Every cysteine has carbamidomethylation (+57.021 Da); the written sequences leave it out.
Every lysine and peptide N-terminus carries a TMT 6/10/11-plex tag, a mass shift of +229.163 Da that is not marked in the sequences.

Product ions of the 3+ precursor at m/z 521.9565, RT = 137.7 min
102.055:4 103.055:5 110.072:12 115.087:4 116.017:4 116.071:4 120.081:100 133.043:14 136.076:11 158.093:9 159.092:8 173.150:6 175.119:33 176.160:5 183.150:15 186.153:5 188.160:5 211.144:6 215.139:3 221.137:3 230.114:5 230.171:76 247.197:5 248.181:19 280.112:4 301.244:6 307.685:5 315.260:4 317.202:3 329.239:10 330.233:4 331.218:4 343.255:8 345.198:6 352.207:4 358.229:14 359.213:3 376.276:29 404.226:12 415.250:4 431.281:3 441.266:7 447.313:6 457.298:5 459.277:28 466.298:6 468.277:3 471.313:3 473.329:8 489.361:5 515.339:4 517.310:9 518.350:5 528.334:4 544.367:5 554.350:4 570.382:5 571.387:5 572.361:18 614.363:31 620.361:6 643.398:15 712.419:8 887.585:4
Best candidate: QTLACFPLTQR
Assignment confidence: 0.99
Could also be: none in contention
Modified residues: only the fixed ones
Formula: C66[13C]4H115N18[15N]O19S
Intensity explained: 61%
Neutral mass: 1562.848 Da
Fragment assignments: 120.081 = immonium F, 133.043 = immonium C(cam), 158.093 = y1-NH3, 175.119 = y1, 183.150 = PL-CO internal, 211.144 = PL internal, 215.139 = TL internal, 230.114 = TQ internal, 230.171 = tag ion, 307.685 = y5^2, 330.233 = a1, 358.229 = b1, 404.226 = y3, 431.281 = a2, 441.266 = b2-H2O, 459.277 = b2, 517.310 = y4, 544.367 = a3, 554.350 = b3-H2O, 572.361 = b3, 614.363 = y5, 643.398 = b4

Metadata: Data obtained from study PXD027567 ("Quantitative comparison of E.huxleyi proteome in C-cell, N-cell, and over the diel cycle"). The biological source of the sample is Emiliania huxleyi. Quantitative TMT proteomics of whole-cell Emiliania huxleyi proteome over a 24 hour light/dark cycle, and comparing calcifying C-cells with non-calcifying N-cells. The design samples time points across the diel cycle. Digest: trypsin. Peptides were fragmented with HCD and the spectra were recorded on Q Exactive HF.